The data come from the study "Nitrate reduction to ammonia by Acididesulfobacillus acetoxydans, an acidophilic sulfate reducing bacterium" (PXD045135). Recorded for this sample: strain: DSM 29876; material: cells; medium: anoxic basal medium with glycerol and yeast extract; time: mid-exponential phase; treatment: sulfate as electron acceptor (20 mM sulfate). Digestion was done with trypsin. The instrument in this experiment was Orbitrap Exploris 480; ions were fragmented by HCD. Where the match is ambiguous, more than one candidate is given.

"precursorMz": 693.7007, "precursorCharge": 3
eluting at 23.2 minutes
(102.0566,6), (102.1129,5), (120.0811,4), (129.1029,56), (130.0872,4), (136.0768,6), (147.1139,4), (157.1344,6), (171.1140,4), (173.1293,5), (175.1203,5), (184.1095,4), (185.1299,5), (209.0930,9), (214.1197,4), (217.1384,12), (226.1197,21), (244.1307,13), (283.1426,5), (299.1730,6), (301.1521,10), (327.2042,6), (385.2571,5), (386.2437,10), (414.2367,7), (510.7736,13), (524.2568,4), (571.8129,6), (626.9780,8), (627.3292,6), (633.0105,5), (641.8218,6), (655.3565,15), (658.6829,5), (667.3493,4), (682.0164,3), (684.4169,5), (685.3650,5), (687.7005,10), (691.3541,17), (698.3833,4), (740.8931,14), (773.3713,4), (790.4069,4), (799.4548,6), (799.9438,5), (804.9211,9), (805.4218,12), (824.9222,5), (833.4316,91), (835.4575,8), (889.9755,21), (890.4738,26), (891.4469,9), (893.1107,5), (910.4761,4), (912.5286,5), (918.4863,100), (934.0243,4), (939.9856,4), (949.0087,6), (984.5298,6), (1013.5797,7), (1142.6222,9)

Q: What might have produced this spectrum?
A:
  DKGIGQVVFDRGGNIYQGR [confident, 99%]

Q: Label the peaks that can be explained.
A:
| m/z | ion |
|---|---|
| 120.0811 | immonium F |
| 136.0768 | immonium Y |
| 171.1140 | internal GI |
| 175.1203 | y1 |
| 226.1197 | b2-H2O |
| 244.1307 | b2 |
| 283.1426 | b3-H2O |
| 299.1730 | internal IGQ |
| 301.1521 | b3 |
| 327.2042 | internal QVV |
| 386.2437 | a4 |
| 414.2367 | b4 |
| 510.7736 | y9++ |
| 641.8218 | y11++ |
| 655.3565 | y18+++ |
| 687.7005 | p-H2O+++ |
| 691.3541 | y12++ |
| 698.3833 | b7 |
| 740.8931 | y13++ |
| 804.9211 | y14++ |
| 805.4218 | y14++ M+1 |
| 824.9222 | y15-NH3++ |
| 833.4316 | y15++ |
| 889.9755 | y16++ |
| 890.4738 | y16++ M+1 |
| 918.4863 | y17++ |